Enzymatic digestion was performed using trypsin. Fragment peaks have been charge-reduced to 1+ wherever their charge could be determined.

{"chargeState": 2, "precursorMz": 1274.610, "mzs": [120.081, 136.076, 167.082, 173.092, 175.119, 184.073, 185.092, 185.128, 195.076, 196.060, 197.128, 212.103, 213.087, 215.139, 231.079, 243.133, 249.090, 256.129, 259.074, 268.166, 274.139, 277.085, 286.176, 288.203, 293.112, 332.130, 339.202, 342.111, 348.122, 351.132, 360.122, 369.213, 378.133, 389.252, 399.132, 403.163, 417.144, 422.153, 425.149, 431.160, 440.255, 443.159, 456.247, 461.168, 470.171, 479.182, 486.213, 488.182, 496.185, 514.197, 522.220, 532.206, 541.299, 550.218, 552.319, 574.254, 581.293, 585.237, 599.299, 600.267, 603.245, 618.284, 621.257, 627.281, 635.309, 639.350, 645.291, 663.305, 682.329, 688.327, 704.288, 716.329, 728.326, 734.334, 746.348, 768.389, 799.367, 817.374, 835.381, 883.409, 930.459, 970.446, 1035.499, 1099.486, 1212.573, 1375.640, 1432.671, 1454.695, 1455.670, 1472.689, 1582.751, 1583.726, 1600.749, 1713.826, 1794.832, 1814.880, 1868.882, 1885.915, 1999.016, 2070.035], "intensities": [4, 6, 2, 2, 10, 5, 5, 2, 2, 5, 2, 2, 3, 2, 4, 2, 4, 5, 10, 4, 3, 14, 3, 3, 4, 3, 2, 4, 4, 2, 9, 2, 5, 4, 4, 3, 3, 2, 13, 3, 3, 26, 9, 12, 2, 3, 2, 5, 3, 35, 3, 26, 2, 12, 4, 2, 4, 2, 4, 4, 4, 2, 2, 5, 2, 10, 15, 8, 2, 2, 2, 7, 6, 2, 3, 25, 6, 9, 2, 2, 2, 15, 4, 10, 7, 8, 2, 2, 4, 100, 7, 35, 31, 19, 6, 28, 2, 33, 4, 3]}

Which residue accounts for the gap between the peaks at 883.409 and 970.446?
Gap of 87.037 observed, consistent with residue mass 87.032 for serine (S).

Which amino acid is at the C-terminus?
Arginine (R).

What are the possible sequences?
EM[Oxidation]TTAIATIQPYLESDESYTLR
Reliability: 0.99

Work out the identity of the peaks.
- imm Y, 136.076
- internal TA, 173.092
- y1, 175.119
- internal AI, 185.128
- internal TI-H2O, 197.128
- b2-CH4SO, 213.087
- internal TI, 215.139
- internal LE, 243.133
- a2, 249.090
- internal TTA-H2O, 256.129
- b2-H2O, 259.074
- internal TAI-H2O, 268.166
- internal TTA, 274.139
- b2, 277.085
- internal TAI, 286.176
- y2, 288.203
- internal IQP, 339.202
- b3-H2O, 360.122
- b3, 378.133
- y3, 389.252
- b4-H2O, 461.168
- b4, 479.182
- a5, 522.220
- b5-H2O, 532.206
- b5, 550.218
- y4, 552.319
- b6-CH4SO, 599.299
- a6, 635.309
- y5, 639.350
- b6-H2O, 645.291
- b6, 663.305
- y11++, 688.327
- b7-H2O, 716.329
- y12-NH3++, 728.326
- b7, 734.334
- y6, 768.389
- b8-H2O, 817.374
- b8, 835.381
- y7, 883.409
- b9-H2O, 930.459
- y8, 970.446
- y9, 1099.486
- y10, 1212.573
- y11, 1375.640
- y12-H2O, 1454.695
- y12-NH3, 1455.670
- y12, 1472.689
- y13-H2O, 1582.751
- y13-NH3, 1583.726
- y13, 1600.749
- y14, 1713.826
- y15, 1814.880
- y16-NH3, 1868.882
- y16, 1885.915
- y17, 1999.016
- y18, 2070.035

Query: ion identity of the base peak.
Ion y12 is the peak at m/z 1472.689: the last 12 residues (PYLESDESYTLR), charge 1+.

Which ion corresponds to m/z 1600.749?
m/z 1600.749 is labelled y13, which refers to the last 13 residues (QPYLESDESYTLR), charge 1+.

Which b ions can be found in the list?
b2, b3, b4, b5, b6, b7 and b8.